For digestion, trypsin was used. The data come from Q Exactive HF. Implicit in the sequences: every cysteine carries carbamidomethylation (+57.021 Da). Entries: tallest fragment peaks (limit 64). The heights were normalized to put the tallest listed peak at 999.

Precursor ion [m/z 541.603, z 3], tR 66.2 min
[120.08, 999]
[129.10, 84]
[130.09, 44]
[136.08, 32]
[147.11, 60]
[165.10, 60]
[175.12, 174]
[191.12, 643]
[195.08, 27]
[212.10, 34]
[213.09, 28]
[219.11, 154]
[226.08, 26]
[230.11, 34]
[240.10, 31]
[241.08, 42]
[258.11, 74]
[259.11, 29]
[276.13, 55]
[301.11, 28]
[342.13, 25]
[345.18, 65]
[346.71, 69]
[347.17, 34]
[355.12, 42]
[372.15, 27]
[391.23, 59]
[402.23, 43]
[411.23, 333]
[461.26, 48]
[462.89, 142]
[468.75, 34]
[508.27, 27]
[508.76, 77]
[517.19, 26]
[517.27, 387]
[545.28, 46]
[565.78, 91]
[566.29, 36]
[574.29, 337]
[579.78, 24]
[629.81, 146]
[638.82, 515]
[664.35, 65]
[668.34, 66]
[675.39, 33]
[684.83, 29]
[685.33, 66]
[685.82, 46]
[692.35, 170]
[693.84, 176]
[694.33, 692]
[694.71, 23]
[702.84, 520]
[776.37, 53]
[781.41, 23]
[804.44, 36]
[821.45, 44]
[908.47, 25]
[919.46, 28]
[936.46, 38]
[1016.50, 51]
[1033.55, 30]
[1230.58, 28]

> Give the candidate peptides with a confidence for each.
#1 AFQENPDETIFRR [0.99]

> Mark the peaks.
175.12 (y1), 346.71 (y5^2), 411.23 (y6^2), 468.75 (y7^2), 1033.55 (y8), 517.27 (y8^2), 574.29 (y9^2), 638.82 (y10^2), 702.84 (y11^2), 776.37 (y12^2), 219.11 (b2), 347.17 (b3), 461.26 (y3-17), 675.39 (y5-17), 804.44 (y6-17), 402.23 (y6-18^2), 919.46 (y7-17), 1016.50 (y8-17), 508.27 (y8-18^2), 508.76 (y8-17^2), 565.78 (y9-17^2), 629.81 (y10-18^2), 693.84 (y11-18^2), 694.33 (y11-17^2), 191.12 (a2), 212.10 (internal NP), 213.09 (internal PD), 230.11 (internal QE-28), 240.10 (internal QE-18), 258.11 (internal QE), 276.13 (internal FQ), 342.13 (internal PDE), 372.15 (internal QEN), 120.08 (imm F)

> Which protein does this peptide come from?
Lysophospholipase (BATR1942_20770, A0ABN3ZIE5), residues 90 to 102.